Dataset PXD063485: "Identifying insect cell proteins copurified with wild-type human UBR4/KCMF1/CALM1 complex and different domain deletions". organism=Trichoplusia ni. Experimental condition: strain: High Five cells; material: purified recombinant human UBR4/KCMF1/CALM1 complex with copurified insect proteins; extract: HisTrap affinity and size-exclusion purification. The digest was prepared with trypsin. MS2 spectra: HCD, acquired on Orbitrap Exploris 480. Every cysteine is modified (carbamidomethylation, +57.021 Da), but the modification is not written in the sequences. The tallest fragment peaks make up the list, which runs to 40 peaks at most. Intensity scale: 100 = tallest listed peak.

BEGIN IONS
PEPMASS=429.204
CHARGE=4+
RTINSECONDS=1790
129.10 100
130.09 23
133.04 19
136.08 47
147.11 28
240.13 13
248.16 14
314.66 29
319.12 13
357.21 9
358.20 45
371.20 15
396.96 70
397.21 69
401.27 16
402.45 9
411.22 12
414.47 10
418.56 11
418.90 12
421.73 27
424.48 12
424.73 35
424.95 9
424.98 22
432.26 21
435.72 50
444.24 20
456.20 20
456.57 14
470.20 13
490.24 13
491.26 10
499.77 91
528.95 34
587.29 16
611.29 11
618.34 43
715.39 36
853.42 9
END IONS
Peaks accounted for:
y1 +K 147.11
y2 +T 248.16
y3 +Y 411.22
y11(3+) 456.57
b7(2+) 470.20
y1-H2O 129.10
y1-NH3 130.09
a1 133.04
a2 319.12
precursor-NH3(4+) 424.95
imm. Y 136.08
Assignment: CWDRSPHVQHYTK
P(correct): 90%
Chemical formula: C75H108N24O21S
Explained intensity: 27%
Cleavages seen: 5 of 12
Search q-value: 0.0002
Organism: Trichoplusia ni
Order taken from the database: C1-W2, D3-H7, V8-H10